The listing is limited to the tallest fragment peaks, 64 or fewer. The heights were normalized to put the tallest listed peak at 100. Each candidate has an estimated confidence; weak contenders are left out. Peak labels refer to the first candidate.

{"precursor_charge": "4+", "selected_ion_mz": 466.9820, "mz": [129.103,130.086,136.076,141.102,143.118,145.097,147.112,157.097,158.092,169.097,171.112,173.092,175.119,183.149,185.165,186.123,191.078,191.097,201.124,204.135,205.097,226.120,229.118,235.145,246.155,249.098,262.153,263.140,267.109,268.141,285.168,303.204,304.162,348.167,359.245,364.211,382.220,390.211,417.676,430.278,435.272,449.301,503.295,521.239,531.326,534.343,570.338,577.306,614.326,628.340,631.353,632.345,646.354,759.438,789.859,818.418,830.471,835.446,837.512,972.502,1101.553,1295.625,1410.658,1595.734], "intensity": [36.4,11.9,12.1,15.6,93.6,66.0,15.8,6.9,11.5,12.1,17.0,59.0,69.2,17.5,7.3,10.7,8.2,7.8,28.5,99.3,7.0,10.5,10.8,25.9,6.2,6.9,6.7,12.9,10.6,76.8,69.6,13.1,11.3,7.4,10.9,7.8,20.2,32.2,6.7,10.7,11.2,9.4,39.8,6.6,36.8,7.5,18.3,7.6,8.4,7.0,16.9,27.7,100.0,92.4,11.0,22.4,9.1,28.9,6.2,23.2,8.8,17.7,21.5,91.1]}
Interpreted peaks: 1595.73 = y14; 285.17 = y2-H2O; 175.12 = y1; 503.30 = y4; 129.10 = a2; 390.21 = y3; 835.45 = y7; 972.50 = y8; 818.42 = y7-NH3; 1410.66 = y12; 1295.63 = y11; 631.35 = y5; 158.09 = y1-NH3; 789.86 = y14-NH3^2; 1101.55 = y9; 614.33 = y5-NH3; 157.10 = b2
Best hit: VGIGQDGHEHGFQISQR
Confidence in the match: near certain, 99%
Modified residues: none; Molecular formula: C79H121N27O26; Calculated mass: 1863.8976 Da; Precursor mass error: +0.7 ppm; Share of listed intensity explained: 32%; Cleavages seen: 11 of 16; Taxon: Streptomyces rimosus; Order not shown by the fragments: V1-G2, G4-Q5, G7-H8, G11-F12, S15-Q16

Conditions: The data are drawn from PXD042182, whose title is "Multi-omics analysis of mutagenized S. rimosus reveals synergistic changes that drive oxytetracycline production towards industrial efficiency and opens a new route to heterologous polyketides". Sample: Streptomyces rimosus subsp. rimosus. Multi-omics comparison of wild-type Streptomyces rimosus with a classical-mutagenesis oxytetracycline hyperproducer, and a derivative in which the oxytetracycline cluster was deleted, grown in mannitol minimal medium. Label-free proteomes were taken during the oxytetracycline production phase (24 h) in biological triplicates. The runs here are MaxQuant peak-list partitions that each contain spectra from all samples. Conditions of this sample: material: cells. The peptides result from digestion with trypsin. Instrument used: Q Exactive HF. Multiply charged fragments may be listed at their singly charged m/z, since the data were charge-deconvoluted.